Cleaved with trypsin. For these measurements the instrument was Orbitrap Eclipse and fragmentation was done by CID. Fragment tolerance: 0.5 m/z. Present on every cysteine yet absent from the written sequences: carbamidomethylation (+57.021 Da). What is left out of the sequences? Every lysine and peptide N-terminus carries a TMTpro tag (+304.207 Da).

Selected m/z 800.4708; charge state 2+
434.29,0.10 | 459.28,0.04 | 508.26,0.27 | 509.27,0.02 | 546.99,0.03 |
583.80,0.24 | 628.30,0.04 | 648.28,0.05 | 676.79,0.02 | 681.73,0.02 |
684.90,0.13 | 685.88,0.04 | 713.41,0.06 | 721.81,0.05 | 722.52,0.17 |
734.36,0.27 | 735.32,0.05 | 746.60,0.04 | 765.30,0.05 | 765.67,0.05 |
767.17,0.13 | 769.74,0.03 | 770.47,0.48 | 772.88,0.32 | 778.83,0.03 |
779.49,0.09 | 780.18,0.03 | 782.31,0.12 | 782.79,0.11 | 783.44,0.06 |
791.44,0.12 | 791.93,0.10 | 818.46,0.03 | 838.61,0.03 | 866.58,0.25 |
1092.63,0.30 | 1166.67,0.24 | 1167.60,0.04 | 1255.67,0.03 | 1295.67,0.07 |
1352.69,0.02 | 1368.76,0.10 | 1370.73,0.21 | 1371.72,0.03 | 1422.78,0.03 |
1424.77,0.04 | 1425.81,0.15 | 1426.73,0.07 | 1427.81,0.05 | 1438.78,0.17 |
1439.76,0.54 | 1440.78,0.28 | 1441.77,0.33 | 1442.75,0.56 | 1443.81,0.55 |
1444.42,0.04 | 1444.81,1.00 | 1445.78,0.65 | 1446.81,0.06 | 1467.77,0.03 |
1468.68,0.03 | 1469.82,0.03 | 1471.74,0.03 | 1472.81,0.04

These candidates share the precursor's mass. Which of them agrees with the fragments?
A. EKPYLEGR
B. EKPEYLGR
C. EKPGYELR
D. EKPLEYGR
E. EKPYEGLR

Answer: B

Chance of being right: 99%
Interpreted peaks: 1092.63 is b(4) | 508.26 is y(4) | 734.36 is y(6) | 866.58 is b(2) | 583.80 is y(7)^2 | 1166.67 is y(7) | 1425.81 is b(7) | 684.90 is b(6)^2 | 791.44 is parent-H2O^2 | 434.29 is b(1) | 1368.76 is b(6) | 1426.73 is b(7)+i | 735.32 is y(6)+i | 1167.60 is y(7)+i | 1255.67 is b(5) | 838.61 is a(2) | 509.27 is y(4)+i